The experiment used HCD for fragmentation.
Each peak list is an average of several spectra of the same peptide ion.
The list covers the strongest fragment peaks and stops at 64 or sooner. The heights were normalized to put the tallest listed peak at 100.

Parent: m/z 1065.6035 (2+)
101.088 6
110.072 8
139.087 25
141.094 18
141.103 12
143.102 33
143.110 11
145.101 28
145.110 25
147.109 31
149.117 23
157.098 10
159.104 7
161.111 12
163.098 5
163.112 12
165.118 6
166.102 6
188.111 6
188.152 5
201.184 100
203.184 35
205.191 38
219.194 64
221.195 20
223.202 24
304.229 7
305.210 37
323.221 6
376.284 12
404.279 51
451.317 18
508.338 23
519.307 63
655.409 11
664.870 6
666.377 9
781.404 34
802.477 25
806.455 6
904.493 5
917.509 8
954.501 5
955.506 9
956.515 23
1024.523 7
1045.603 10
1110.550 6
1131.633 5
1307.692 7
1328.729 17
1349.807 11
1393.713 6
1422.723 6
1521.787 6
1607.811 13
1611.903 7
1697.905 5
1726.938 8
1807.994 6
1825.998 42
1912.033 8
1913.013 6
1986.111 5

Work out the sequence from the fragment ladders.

At charge 2+, a precursor m/z of 1065.6035 gives a neutral mass of 2129.192 Da.

y ladder from the C-terminus, baseline water + proton = 19.018:
y1 451.317: +432.299 = K(+304.21)
y2 508.338: +57.021 = G
y3 655.409: +147.071 = F
y4 802.477: +147.068 = F
y5 917.509: +115.032 = D
y6 1349.807: +432.298 = K(+304.21)
y8 1611.903: +262.096 = a gap that may be D + F, or M + M (this step gives no order)
y9 1726.938: +115.035 = D
From the final y ion to the full peptide (MH+): 403.26 = V with the terminal +304.21

b ions in order from the N-terminus, measured from a proton (1.007):
b1 404.279: +403.272 = V with the terminal +304.21
b2 519.307: +115.028 = D
b3 666.377: +147.070 = F
b4 781.404: +115.027 = D
b6 1328.729: +547.325 = a gap that may be D + K(+304.21) (this step gives no order)

matched_peptide = (+304.21)-VDFDK(+304.21)DFFGK(+304.21); calculated_mass = 2129.193 Da.

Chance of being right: 99%
Ions assigned:
b2 519.307
b1 404.279
intact tag 305.210
b4 781.404
y4 802.477
y2 508.338
y1 451.317
b6 1328.729
a1 376.284
y3 655.409
y6 1349.807
b3 666.377
y5 917.509
y9 1726.938
y8 1611.903
b6++ 664.870
y8++ 806.455